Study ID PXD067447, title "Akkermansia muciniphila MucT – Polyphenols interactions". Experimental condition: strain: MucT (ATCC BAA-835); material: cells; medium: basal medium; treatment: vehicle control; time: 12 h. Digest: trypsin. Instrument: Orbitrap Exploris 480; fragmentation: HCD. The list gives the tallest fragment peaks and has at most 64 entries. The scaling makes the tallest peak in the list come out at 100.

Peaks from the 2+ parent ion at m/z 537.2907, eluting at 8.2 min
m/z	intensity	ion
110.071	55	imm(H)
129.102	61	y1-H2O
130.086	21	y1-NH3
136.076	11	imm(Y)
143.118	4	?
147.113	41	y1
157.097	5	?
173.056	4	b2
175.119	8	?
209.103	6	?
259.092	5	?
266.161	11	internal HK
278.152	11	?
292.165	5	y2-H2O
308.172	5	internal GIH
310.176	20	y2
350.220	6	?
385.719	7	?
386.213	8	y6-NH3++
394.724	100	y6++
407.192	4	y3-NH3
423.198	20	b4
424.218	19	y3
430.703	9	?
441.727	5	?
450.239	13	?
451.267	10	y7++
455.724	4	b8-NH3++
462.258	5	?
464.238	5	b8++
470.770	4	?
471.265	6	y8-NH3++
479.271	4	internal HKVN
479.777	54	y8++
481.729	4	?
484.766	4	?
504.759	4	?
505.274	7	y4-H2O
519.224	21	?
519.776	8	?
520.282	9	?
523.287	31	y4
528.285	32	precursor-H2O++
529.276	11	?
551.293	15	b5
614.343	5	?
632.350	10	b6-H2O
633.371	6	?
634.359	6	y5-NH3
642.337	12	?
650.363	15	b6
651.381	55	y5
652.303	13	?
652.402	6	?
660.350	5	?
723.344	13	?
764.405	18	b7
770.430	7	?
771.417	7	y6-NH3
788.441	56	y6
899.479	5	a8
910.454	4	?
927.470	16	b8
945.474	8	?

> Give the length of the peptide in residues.
It has 9 residues.

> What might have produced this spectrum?
- DGIHKVNYK: confident, 99%

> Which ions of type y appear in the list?
y1, y2, y3, y4, y5, y6, y7 and y8.

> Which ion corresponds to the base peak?
m/z 394.724 is identified as y6++, representing the last 6 residues (HKVNYK), charge 2+.

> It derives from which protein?
Glycosyl hydrolase (Amuc_1120, B2UR61), residues 152 to 160.